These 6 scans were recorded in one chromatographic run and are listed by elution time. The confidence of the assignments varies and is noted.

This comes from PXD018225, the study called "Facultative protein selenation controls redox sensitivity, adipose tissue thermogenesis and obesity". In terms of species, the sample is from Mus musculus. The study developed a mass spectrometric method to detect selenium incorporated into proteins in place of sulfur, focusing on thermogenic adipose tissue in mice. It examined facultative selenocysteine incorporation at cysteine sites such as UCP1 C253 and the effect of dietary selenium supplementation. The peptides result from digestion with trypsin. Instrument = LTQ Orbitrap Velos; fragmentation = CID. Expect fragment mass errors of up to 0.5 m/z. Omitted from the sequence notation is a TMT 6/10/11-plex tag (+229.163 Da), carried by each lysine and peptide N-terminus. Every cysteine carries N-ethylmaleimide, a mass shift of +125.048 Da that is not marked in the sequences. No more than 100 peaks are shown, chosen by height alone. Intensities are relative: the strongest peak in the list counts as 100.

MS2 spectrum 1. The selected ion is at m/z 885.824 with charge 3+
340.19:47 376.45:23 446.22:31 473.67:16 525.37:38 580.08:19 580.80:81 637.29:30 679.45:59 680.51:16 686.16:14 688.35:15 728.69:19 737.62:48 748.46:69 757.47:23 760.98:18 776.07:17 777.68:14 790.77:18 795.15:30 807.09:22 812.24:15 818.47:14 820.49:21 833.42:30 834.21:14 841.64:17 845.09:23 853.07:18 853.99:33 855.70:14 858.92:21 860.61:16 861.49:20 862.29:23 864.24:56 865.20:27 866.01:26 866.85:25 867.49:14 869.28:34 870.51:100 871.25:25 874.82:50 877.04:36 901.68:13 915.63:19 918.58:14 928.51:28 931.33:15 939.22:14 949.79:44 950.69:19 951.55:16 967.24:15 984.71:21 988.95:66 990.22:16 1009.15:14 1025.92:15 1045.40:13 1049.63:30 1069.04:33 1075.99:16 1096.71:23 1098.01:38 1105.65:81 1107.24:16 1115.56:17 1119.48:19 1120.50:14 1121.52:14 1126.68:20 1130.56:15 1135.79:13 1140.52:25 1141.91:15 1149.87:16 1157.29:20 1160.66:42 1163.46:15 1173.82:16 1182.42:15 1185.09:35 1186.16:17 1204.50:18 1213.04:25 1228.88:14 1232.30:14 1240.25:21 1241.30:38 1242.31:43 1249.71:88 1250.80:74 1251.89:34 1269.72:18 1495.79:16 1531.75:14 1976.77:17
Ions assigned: 376.45 = y1 +K; 679.45 = y3 +FR; 340.19 = y3++; 1182.42 = y8; 1269.72 = y9 +S; 1495.79 = y11 +II; 748.46 = y11++; 984.71 = y13++ +KD; 1105.65 = y15++ +LE; 1163.46 = y16++ +D; 776.07 = y16+++; 446.22 = b2 +TD; 688.35 = b4 +LE; 1160.66 = b6 +KD; 580.80 = b6++; 637.29 = b7++ +I; 795.15 = b10++ +ISD; 988.95 = b14++; 1140.52 = b16++ +FR; 760.98 = b16+++; 833.42 = y5-H2O; 737.62 = b9++ or y15+++; 680.51 = y3 isotope
Top hit: TDLEKDIISDTS(fo)GDFRK [70%]; alternatively TDLEKDIISDT(fo)SGDFRK [15%]
Too few site-determining ions to place the modification firmly.
From protein: Annexin A2 (Anxa2, P07356)
Location: 153-169

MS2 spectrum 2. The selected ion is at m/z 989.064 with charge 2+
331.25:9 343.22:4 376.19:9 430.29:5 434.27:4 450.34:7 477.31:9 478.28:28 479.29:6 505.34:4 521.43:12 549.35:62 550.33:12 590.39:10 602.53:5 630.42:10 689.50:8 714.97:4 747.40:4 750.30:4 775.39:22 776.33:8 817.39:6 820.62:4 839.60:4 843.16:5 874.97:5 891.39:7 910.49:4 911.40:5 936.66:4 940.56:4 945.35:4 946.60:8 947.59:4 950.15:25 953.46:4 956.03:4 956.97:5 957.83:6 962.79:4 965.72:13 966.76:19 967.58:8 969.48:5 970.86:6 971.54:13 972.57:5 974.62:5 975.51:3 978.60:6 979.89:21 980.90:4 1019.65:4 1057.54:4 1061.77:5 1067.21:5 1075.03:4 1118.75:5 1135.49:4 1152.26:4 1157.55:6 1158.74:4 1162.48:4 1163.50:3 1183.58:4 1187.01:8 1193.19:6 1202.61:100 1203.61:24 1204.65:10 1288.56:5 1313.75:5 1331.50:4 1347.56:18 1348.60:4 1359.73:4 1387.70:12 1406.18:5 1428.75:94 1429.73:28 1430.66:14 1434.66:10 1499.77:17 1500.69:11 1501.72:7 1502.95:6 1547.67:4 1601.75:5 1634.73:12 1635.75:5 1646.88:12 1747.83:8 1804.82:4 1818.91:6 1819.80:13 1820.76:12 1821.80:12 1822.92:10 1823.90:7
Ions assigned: 376.19 = y1 +K; 477.31 = y2 +T; 590.39 = y3 +L; 689.50 = y4 +V; 820.62 = y5 +M; 891.39 = y6 +A; 978.60 = y7 +S; 1202.61 = y9 +E(-h2o)I; 1428.75 = y11 +PE; 714.97 = y11++; 1499.77 = y12 +A; 1646.88 = y13 +F; 331.25 = b1 +T; 478.28 = b2 +F; 549.35 = b3 +A; 775.39 = b5 +PE; 1157.55 = b9; 1288.56 = b10 +M; 1387.70 = b11 +V; 1601.75 = b13 +LT; 1313.75 = y10-H2O; 450.34 = a2; 521.43 = a3; 747.40 = a5; 971.54 = a7; 1359.73 = a11; 979.89 = p-H2O++; 479.29 = b2 isotope; 550.33 = b3 isotope; 776.33 = b5 isotope; 1158.74 = b9 isotope; 1203.61 = y9 isotope; 1429.73 = y11 isotope
Top hit: TFAPEE(-h2o)ISAMVLTK [85%]
Intensity explained: 56%
From protein: Endoplasmic reticulum chaperone BiP (Hspa5, P20029)
Location: 140-153

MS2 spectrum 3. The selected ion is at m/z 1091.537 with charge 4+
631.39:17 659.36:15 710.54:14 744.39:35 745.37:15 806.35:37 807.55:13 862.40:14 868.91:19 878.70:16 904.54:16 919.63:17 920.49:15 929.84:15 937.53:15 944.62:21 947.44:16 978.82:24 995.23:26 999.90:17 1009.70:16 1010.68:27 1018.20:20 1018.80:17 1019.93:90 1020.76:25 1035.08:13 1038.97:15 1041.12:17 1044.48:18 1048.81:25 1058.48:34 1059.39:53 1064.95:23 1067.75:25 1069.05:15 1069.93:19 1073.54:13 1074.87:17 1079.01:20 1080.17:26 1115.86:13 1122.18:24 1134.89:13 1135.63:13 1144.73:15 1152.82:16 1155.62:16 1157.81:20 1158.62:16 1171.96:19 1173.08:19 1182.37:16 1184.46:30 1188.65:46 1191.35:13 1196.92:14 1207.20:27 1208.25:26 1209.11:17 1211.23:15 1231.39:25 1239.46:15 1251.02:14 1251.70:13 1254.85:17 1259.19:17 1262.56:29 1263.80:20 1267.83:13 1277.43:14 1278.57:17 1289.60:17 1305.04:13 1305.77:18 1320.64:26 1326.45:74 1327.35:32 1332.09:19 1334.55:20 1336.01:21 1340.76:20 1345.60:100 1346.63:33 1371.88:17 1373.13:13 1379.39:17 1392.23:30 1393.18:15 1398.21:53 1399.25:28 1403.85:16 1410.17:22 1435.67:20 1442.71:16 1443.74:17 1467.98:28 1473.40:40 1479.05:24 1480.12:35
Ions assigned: -
Top hit: unknown

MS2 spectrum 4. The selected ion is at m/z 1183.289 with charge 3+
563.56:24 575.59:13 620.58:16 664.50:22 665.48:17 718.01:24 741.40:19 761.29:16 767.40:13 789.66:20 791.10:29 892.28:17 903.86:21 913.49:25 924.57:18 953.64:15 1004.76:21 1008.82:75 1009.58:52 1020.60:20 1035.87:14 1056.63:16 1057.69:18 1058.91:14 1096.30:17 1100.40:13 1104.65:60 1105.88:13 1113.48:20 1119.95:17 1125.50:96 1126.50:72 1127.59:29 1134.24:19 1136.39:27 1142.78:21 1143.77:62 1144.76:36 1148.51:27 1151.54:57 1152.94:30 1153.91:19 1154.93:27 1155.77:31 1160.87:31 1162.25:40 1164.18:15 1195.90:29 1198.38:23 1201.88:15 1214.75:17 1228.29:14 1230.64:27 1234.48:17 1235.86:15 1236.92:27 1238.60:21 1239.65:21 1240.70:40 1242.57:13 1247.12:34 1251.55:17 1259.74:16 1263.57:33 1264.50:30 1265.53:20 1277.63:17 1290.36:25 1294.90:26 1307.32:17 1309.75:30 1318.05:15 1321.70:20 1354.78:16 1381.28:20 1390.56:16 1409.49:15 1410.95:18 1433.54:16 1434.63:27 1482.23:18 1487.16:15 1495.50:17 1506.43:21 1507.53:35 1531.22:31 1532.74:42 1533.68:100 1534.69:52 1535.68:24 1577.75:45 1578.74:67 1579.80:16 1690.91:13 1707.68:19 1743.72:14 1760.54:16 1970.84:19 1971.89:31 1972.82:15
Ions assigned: 741.40 = y4; 913.49 = y6 +GD; 1125.50 = y8 +PD; 1238.60 = y9 +L; 1577.75 = y12 +PEI; 789.66 = y12++; 903.86 = y14++ +VE; 1008.82 = y16++ +PI; 1578.74 = y26++; 664.50 = b4; 892.28 = b5 +C; 1020.60 = b6 +Q; 1148.51 = b7 +Q; 1263.57 = b8 +N(deam); 1433.54 = b10 +GI; 1532.74 = b11 +V; 1970.84 = b15; 1155.77 = b18++ +PEI; 1318.05 = b21++ +LPD; 1126.50 = y8 isotope; 1239.65 = y9 isotope; 1264.50 = b8 isotope
Top hit: YASICQQN(deam)GIVPIVEPEILPDGDHDLK [95%]
Intensity explained: 29%

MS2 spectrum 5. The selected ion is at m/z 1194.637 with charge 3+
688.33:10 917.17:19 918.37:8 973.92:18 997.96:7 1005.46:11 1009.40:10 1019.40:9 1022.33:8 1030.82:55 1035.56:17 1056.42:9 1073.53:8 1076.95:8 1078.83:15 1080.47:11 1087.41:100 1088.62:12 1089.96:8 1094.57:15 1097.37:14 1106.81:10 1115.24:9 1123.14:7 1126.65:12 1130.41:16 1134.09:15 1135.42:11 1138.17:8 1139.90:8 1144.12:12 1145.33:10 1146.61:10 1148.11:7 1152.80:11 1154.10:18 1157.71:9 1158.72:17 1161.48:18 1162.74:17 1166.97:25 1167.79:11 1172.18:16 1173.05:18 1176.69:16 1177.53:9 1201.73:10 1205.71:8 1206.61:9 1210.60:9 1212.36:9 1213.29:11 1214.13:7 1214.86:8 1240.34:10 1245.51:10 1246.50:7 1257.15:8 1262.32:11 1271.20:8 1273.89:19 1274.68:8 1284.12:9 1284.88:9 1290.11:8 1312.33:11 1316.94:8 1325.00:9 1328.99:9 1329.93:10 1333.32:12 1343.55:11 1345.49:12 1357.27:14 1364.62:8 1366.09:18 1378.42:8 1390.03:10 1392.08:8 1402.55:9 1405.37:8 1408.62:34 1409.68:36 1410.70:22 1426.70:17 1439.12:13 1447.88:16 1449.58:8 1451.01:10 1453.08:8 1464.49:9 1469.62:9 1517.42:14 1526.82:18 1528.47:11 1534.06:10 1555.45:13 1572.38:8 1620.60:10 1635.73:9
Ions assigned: 688.33 = y5; 1035.56 = y8 +TMD; 1408.62 = y11 +PYL; 1635.73 = y13 +NL; 1097.37 = y18++; 1284.12 = y22++; 1030.82 = b14++; 1087.41 = b15++ +L; 1325.00 = b19++; 1447.88 = b21++ +MD; 1526.82 = b23++ +AS; 1555.45 = b24++ +G; 1409.68 = y11 isotope
Top hit: AKCELSSSVQ(deam)TDINLPYLTMDASGPK [30%]; alternatively AKCELSSSVQTDIN(deam)LPYLTMDASGPK [10%]; alternatively AKCELSSSVQTDINLPYLTMDASGPK with an M+1 precursor [5%]

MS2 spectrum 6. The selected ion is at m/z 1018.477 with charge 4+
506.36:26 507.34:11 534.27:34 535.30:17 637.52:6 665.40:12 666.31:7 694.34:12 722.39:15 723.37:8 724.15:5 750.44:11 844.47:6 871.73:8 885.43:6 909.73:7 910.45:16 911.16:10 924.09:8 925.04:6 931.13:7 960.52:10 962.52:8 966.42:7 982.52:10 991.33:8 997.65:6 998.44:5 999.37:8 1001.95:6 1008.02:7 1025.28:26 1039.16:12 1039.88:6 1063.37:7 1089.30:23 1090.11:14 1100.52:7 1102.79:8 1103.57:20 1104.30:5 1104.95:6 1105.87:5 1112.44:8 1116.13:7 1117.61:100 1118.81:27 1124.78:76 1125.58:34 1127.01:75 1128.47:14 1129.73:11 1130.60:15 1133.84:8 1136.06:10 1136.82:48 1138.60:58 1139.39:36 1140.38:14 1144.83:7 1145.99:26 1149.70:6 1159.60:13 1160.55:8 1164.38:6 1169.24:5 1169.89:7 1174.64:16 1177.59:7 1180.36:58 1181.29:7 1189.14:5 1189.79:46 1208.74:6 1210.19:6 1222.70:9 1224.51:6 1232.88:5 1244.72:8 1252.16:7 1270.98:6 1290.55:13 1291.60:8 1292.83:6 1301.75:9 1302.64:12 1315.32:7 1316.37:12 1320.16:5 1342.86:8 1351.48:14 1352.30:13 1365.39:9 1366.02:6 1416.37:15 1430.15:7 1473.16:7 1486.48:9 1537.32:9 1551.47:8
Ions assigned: 534.27 = y4; 665.40 = y5 +M; 722.39 = y6 +G; 885.43 = y7 +Y; 999.37 = y8 +N; 1128.47 = y9 +E; 1127.01 = y20++; 1342.86 = y23++ +HYM; 1025.28 = b16++; 1124.78 = b18++ +QA; 1208.74 = b20++ +PA; 1252.16 = b21++ +S; 1301.75 = b22++ +V; 1351.48 = b23++ +V; 1224.51 = y10-NH3; 960.52 = b7 or b15++; 1089.30 = b17++ or y29-H2O+++; 666.31 = y5 isotope; 723.37 = y6 isotope
Top hit: GSDWLGDQDAIHYMTEQAPASVVELENYGMPFS(fo)R [35%]